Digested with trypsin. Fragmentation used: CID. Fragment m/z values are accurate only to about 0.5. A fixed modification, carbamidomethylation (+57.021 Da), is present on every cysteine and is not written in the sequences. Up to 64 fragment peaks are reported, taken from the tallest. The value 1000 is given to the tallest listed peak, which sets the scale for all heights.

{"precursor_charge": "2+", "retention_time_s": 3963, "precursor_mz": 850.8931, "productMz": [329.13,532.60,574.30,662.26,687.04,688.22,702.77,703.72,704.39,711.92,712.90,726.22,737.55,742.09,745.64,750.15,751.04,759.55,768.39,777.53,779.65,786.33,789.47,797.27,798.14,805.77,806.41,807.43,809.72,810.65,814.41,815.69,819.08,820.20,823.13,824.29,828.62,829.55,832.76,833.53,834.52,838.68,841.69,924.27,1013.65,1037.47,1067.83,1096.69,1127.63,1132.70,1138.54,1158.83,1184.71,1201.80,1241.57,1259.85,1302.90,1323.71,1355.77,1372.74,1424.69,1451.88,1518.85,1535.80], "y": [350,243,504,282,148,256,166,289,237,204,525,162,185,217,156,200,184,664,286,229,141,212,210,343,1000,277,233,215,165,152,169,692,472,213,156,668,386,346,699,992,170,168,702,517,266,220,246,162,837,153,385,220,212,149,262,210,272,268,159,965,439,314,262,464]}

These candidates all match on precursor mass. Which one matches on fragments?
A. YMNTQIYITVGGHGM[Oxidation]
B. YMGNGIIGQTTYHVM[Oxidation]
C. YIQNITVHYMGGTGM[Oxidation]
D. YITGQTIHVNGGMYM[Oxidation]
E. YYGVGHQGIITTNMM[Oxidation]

The answer is D. Matched b and y ion counts: 5 for A, 4 for B, 6 for C, 19 for D and 6 for E.

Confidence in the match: 0.99
Marked peaks: y2 at 329.13, y5 at 574.30, y12 2+ at 662.26, b13 2+ at 687.04, y6 at 688.22, y13 2+ at 712.90, b14 2+ at 768.39, b7 at 777.53, precursor-H2O 2+ at 841.69, y8 at 924.27, b9 at 1013.65, y9 at 1037.47, b10 at 1127.63, y10 at 1138.54, b11 at 1184.71, b12 at 1241.57, y12 at 1323.71, b13-NH3 at 1355.77, b13 at 1372.74, y13 at 1424.69, b14-NH3 at 1518.85, b14 at 1535.80